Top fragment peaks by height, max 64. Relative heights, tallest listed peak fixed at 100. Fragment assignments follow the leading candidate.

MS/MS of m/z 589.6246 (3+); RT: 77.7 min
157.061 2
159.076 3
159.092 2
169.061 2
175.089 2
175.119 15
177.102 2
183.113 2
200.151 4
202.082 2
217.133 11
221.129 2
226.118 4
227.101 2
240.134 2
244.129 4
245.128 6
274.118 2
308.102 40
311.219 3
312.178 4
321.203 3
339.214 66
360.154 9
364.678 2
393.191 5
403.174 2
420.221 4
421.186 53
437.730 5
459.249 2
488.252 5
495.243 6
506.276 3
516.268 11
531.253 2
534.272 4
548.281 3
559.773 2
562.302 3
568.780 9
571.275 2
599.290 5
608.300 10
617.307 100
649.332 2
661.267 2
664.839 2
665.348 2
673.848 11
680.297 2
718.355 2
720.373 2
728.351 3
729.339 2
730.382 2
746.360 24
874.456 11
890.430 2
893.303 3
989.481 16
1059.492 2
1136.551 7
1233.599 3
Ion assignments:
int. TG: 159.076
y1: 175.119
int. PF-CO: 217.133
int. DK: 244.129
int. PF: 245.128
b2: 308.102
y2: 312.178
int. PFD: 360.154
y6-H2O^2+: 364.678
a3: 393.191
b3-H2O: 403.174
b3: 421.186
y7^2+: 437.730
y3: 459.249
int. PFDK: 488.252
y8^2+: 495.243
a4: 506.276
y4: 516.268
b4: 534.272
y9-H2O^2+: 559.773
y9^2+: 568.780
y10-H2O^2+: 608.300
y11-H2O^2+: 664.839
y11^2+: 673.848
b12^2+: 728.351
y6-NH3: 729.339
y12^2+: 730.382
y6: 746.360
y7: 874.456
y8: 989.481
y9: 1136.551
y10: 1233.599
ID: RC(+47.98)ILPFDKETGFHR (0.85)
PTMs: trioxidation on C2 | Formula: C77H119N23O23S | Monoisotopic mass: 1765.8570 Da | Precursor mass error: -2.8 ppm | Intensity explained: 55% | Bond coverage: 11 of 13 | From protein: SRA stem-loop-interacting RNA-binding protein, mitochondrial (SLIRP, Q9GZT3) | Residues: 47-60 | Measured neutral mass: 1765.852 Da | Stretches of unproven order: R1-C2, E9-T10

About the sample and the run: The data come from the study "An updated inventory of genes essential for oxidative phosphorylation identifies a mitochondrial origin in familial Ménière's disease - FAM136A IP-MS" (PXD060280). Organism(s): Homo sapiens. Proteins were digested with trypsin. Spectra were acquired by HCD fragmentation; the instrument was Orbitrap Exploris 480.